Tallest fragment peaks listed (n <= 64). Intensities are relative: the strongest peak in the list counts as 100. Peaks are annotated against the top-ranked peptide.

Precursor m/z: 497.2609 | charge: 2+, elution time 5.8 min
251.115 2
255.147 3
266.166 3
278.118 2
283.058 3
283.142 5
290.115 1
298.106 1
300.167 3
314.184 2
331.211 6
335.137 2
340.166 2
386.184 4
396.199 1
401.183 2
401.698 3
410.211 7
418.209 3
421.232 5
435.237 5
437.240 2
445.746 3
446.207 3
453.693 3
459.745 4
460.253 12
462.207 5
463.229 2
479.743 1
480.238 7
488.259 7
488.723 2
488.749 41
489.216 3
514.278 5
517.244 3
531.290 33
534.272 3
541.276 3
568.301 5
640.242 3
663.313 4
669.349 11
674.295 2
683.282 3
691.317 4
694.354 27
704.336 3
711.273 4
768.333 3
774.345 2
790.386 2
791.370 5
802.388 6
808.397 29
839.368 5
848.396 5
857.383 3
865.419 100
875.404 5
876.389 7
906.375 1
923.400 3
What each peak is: 283.142 is b3-NH3, 300.167 is b3, 314.184 is y3-NH3, 331.211 is y3, 335.137 is GNY internal, 401.698 is b7-NH3^2, 410.211 is b7^2, 435.237 is a4, 446.207 is b4-NH3, 459.745 is b8^2, 460.253 is y4, 463.229 is b4, 488.259 is p-H2O^2, 488.749 is p-NH3^2, 517.244 is b5-NH3, 531.290 is y5, 534.272 is b5, 663.313 is b6, 694.354 is y6, 790.386 is y7-H2O, 791.370 is y7-NH3, 802.388 is b7-NH3, 808.397 is y7, 848.396 is y8-NH3, 865.419 is y8
Best match: KGNYAERVG (0.99)
Modified residues: none | Formula: C42H68N14O14 | Calculated monoisotopic mass: 992.5039 Da | Mass error: +3.3 ppm | Intensity explained: 71% | Bond coverage: 8 of 8 | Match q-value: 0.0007 | Measured neutral mass: 992.507 Da | Order taken from the database: none

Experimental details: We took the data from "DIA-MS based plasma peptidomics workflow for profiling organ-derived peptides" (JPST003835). Organism: Mus musculus. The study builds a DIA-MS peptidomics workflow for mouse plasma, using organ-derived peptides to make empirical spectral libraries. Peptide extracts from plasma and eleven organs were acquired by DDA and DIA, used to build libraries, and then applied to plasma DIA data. Experimental condition: material: liver; extract: endogenous peptide extract. No protease digestion was performed before the peptides were measured. MS used: timsTOF HT.